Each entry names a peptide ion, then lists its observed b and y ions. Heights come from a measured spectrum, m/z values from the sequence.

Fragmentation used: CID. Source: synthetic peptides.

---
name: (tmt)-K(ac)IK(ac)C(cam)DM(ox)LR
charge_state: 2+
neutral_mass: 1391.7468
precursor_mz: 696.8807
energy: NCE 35
moz: [275.636, 288.203, 400.276, 435.238, 479.765, 513.360, 550.265, 553.283, 609.825, 683.465, 710.296, 843.496, 880.402, 958.523, 993.486, 1105.558, 1218.642]
ab: [1, 1, 23, 30, 4, 15, 3, 2, 1, 15, 3, 6, 11, 100, 19, 5, 9]
assignment: ["y4(2+)", "y2", "b1", "y3", "b5(2+)", "b2", "y4", "b6(2+)", "b7(2+)", "b3", "y5", "b4", "y6", "b5", "y7", "b6", "b7"]

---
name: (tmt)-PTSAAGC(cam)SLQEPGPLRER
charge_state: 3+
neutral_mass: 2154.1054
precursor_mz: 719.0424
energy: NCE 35
moz: [230.635, 287.177, 304.162, 327.223, 335.703, 364.214, 412.741, 428.271, 460.263, 477.262, 515.303, 541.291, 573.347, 586.340, 597.833, 641.349, 657.377, 670.399, 727.421, 749.875, 785.394, 820.912, 824.474, 864.428, 874.429, 914.952, 926.483, 953.516, 961.461, 991.004, 1074.545, 1081.575, 1194.659, 1202.604, 1281.691, 1331.646]
ab: [10, 2, 5, 2, 6, 3, 100, 6, 2, 3, 10, 2, 2, 24, 7, 7, 30, 9, 3, 7, 10, 11, 33, 15, 13, 14, 15, 5, 24, 55, 13, 1, 1, 10, 1, 40]
assignment: ["y3(2+)", "y4(2+)", "y2", "b1", "y5(2+)", "y6(2+)", "y7(2+)", "b2", "y3", "y8(2+)", "b3", "y9(2+)", "y4", "b4", "y10(2+)", "y11(2+)", "b5", "y5", "y6", "y13(2+)", "y14(2+)", "y15(2+)", "y7", "y16(2+)", "b7", "y17(2+)", "b16(2+)", "y8", "b8", "b17(2+)", "b9", "y9", "y10", "b10", "y11", "b11"]

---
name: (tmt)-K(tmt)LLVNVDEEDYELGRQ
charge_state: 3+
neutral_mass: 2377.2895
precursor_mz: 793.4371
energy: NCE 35
moz: [294.218, 350.760, 360.199, 407.302, 456.836, 473.283, 513.857, 563.392, 587.428, 602.326, 620.905, 676.802, 685.426, 700.512, 733.823, 749.948, 765.389, 807.461, 813.596, 880.416, 888.993, 912.665, 953.514, 1009.458, 1010.056, 1026.708, 1038.567, 1116.617, 1125.776, 1138.501, 1240.803, 1253.528, 1352.596, 1466.639, 1565.708]
ab: [6, 13, 4, 36, 26, 15, 48, 17, 5, 8, 100, 4, 28, 4, 1, 16, 47, 66, 8, 16, 11, 9, 36, 12, 17, 7, 3, 10, 2, 23, 2, 22, 5, 8, 5]
assignment: ["b1(2+)", "b2(2+)", "y3", "b3(2+)", "b4(2+)", "y4", "b5(2+)", "b6(2+)", "b1", "y5", "b7(2+)", "y11(2+)", "b8(2+)", "b2", "y12(2+)", "b9(2+)", "y6", "b10(2+)", "b3", "y7", "b11(2+)", "b4", "b12(2+)", "y8", "b13(2+)", "b5", "b14(2+)", "b15(2+)", "b6", "y9", "b7", "y10", "y11", "y12", "y13"]

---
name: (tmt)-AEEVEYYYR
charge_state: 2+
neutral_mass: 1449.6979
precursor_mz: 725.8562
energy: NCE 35
moz: [301.207, 338.182, 430.250, 501.246, 559.292, 658.361, 664.309, 787.404, 793.352, 892.420, 950.467, 1021.463, 1113.530, 1150.505, 1276.594]
ab: [10, 3, 23, 6, 40, 27, 78, 100, 11, 31, 54, 22, 40, 19, 17]
assignment: ["b1", "y2", "b2", "y3", "b3", "b4", "y4", "b5", "y5", "y6", "b6", "y7", "b7", "y8", "b8"]

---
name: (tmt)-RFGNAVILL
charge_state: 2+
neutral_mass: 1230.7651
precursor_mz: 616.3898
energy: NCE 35
moz: [245.186, 352.706, 386.271, 388.224, 437.758, 494.301, 528.376, 550.843, 704.404, 775.441, 846.508, 874.510, 987.594, 1100.678]
ab: [6, 3, 2, 9, 35, 100, 1, 84, 1, 4, 4, 24, 25, 2]
assignment: ["y2", "b4(2+)", "b1", "b5(2+)", "b6(2+)", "b7(2+)", "y5", "b8(2+)", "b4", "b5", "y8", "b6", "b7", "b8"]